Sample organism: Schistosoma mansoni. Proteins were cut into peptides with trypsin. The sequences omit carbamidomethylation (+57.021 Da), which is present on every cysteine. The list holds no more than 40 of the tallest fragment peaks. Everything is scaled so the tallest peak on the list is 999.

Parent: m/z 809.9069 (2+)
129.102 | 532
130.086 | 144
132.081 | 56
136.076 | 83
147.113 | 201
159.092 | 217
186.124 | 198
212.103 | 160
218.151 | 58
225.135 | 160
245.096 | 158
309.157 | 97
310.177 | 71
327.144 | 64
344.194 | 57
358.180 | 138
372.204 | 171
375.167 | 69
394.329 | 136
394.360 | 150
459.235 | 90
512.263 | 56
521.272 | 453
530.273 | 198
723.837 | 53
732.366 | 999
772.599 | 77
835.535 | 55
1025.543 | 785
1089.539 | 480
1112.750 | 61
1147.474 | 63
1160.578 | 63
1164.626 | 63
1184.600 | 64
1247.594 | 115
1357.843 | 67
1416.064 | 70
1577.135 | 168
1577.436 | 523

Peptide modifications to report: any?
Yes. Modification list: oxidation on M7.

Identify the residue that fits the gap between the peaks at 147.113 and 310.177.
The gap equals 163.064 and corresponds to tyrosine (Y), which has a residue mass of 163.063.

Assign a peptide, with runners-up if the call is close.
1. GKWSAPM[Oxidation]IPNPNYK (99%)

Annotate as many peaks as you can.
y(1)-H2O (129.102); y(1)-NH3 (130.086); immonium Y (136.076); y(1) (147.113); immonium W (159.092); b(2) (186.124); int PN (212.103); int PM[Oxidation] (245.096); int PNP (309.157); y(2) (310.177); int PM[Oxidation]I (358.180); b(3) (372.204); int PNY (375.167); b(4) (459.235); b(5)-H2O (512.263); y(4) (521.272); b(5) (530.273); y(6) (732.366); y(9)-CH4SO (1025.543); y(9) (1089.539); y(10) (1160.578)

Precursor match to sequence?
By calculation the m/z is 809.9060, which means an error of +1.2 ppm.

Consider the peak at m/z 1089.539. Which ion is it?
m/z 1089.539 is assigned as y(9), that is, the last 9 residues (PMIPNPNYK), charge 1+.